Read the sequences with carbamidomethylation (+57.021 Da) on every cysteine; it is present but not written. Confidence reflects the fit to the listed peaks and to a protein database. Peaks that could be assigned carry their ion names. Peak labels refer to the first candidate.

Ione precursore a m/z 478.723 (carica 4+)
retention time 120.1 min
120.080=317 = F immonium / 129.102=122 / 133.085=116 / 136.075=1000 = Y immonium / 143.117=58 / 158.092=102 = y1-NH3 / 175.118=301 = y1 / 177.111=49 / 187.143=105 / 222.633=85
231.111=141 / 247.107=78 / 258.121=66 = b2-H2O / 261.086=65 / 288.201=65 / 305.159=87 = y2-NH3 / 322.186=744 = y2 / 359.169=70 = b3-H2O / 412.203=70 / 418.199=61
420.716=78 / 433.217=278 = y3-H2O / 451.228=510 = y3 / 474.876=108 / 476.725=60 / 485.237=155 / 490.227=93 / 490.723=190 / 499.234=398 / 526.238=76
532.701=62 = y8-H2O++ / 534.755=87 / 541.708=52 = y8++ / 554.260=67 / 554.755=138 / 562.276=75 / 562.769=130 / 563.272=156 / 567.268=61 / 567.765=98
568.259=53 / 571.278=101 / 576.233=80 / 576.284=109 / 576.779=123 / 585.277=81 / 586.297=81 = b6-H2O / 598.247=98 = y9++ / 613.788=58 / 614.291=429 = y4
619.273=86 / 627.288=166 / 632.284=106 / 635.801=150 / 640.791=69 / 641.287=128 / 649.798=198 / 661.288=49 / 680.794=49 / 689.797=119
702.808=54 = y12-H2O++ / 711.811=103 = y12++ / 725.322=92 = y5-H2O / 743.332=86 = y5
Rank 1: QFTIGGLLEATEYEFR, carrying a calcium ion in place of two protons (+37.947 Da) at an undetermined site
Confidence in the match: 0.90
Runners-up: n/a
Protein: Titin (Ttn, A2ASS6) | Position in protein: 32278-32293 | Species: Mus musculus | Neutral mass: 1910.863 Da

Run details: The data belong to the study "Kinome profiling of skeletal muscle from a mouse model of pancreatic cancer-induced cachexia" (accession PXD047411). Sample origin: Mus musculus. Experimental condition: strain: C57BL/6J; material: quadriceps muscle; extract: multiplexed kinase inhibitor bead enrichment. Peptides were generated by digestion with trypsin. Instrument: Q Exactive HF (fragmentation by HCD).